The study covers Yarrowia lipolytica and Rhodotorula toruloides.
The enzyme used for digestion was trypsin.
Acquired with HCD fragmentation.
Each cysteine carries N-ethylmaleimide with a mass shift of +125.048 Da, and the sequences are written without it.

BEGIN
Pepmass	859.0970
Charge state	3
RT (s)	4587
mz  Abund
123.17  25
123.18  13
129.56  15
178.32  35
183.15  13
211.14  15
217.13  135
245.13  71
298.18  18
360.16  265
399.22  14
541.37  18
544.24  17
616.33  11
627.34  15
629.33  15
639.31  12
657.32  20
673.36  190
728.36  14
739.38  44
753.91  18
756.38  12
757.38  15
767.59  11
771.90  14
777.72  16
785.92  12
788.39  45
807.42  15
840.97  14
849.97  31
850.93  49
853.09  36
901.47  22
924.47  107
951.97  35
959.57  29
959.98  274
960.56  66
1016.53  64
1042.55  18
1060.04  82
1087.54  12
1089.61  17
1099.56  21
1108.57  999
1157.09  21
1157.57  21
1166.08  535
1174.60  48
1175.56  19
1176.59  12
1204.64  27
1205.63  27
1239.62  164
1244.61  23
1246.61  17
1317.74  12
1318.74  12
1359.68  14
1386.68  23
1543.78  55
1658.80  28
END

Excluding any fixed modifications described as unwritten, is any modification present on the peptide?
No.

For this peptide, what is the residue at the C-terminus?
That is arginine (R).

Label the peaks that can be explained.
  673.36 y7
  788.39 y8 +D
  901.47 y9 +L
  1174.60 y12 +SSV
  1386.68 y14 +PD
  771.90 y15(2+) +R
  807.42 y16(2+) +A
  850.93 y17(2+) +S
  924.47 y18(2+) +F
  959.98 y19(2+) +A
  1016.53 y20(2+) +I
  1060.04 y21(2+) +S
  1108.57 y22(2+) +P
  739.38 y22(3+)
  1166.08 y23(2+) +D
  1239.62 y24(2+) +F
  245.13 b2 +PF
  360.16 b3 +D
  544.24 b5 +PS
  657.32 b6 +I
  728.36 b7 +A
  951.97 b18(2+)
  1157.57 b23(2+)
  1099.56 y22-18(2+)
  1157.09 y23-18(2+)
  639.31 b6-18
  217.13 a2
  629.33 a6
  853.09 precursor-18(3+)
  298.18 int. PSI

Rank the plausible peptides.
PFDPSIAFSARPDSSVLDGPGLSSR [0.99]